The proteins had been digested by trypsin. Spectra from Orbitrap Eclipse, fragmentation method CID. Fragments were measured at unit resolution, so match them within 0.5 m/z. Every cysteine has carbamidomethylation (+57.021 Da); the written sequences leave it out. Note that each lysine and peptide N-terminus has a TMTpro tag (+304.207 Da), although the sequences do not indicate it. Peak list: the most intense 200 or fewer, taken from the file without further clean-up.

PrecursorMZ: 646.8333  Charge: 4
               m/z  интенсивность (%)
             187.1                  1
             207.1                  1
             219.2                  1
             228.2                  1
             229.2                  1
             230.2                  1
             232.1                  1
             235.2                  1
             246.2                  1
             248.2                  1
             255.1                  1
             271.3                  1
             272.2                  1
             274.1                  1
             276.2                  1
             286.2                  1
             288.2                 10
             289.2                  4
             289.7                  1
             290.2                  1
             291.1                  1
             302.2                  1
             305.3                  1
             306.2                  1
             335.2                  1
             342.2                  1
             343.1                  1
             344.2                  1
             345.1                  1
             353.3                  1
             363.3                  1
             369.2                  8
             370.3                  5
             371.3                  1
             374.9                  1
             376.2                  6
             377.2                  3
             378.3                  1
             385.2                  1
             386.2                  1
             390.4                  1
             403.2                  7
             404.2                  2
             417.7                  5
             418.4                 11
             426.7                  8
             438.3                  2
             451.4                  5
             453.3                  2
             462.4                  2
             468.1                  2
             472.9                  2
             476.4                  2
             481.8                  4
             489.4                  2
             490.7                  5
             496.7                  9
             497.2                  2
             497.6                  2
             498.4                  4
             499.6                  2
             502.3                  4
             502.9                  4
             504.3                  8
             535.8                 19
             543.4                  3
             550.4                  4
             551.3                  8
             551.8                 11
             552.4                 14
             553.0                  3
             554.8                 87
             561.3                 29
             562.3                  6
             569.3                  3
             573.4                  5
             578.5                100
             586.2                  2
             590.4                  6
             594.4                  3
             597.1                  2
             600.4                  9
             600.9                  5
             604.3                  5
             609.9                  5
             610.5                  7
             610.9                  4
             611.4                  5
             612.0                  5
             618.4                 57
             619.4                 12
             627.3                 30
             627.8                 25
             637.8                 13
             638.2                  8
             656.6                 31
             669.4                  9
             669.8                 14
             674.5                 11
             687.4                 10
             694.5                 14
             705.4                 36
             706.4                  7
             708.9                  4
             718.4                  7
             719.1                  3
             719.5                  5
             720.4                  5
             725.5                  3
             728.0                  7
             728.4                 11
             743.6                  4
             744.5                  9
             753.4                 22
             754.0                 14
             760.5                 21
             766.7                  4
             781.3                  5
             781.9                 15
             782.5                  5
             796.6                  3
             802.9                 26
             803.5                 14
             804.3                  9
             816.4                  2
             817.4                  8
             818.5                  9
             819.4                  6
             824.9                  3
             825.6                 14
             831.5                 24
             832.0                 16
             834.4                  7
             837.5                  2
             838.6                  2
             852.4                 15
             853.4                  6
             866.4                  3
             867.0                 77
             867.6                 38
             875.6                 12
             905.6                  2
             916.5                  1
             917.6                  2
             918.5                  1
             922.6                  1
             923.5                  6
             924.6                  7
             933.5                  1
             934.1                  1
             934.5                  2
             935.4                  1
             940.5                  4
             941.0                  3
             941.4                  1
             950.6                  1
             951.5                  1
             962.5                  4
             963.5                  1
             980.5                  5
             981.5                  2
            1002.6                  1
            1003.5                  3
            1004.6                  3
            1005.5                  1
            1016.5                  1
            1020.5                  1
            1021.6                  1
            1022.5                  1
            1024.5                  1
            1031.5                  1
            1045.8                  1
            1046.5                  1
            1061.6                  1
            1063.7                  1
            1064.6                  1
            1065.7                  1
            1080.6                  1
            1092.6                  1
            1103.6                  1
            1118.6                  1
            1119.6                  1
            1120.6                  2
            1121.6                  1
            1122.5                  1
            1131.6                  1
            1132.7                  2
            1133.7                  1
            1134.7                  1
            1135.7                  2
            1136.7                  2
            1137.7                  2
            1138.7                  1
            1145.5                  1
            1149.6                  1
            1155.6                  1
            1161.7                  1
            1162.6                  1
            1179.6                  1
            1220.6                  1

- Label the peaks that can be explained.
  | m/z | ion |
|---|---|
| 288.2 | y2 |
| 403.2 | y3 |
| 504.3 | y4 |
| 561.3 | y5 |
| 618.4 | y6 |
| 705.4 | y7 |
| 852.4 | y8 |
| 923.5 | y9 |
| 980.5 | y10 |
| 875.6 | b5 |
| 674.5 | b9 2+ |
| 753.4 | b11 2+ |
| 802.9 | b12 2+ |
| 831.5 | b13 2+ |
| 867.0 | b14 2+ |
| 940.5 | b15 2+ |
| 600.4 | y6-H2O |
| 687.4 | y7-H2O |
| 834.4 | y8-H2O |
| 962.5 | y10-H2O |
| 744.5 | b11-H2O 2+ |
| 404.2 | y3 13C |
| 562.3 | y5 13C |
| 706.4 | y7 13C |
| 853.4 | y8 13C |
| 963.5 | y10-H2O 13C |
| 981.5 | y10 13C |

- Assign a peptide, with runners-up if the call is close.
    YAAQHPDIFSAVGAFSGGTDLR (high, 99%)

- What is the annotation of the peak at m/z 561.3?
  m/z: 561.3 | Ion: y5 | Description: the last 5 residues (GTDLR), charge 1+

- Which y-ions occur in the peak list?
  y2, y3, y4, y5, y6, y7, y8, y9 and y10.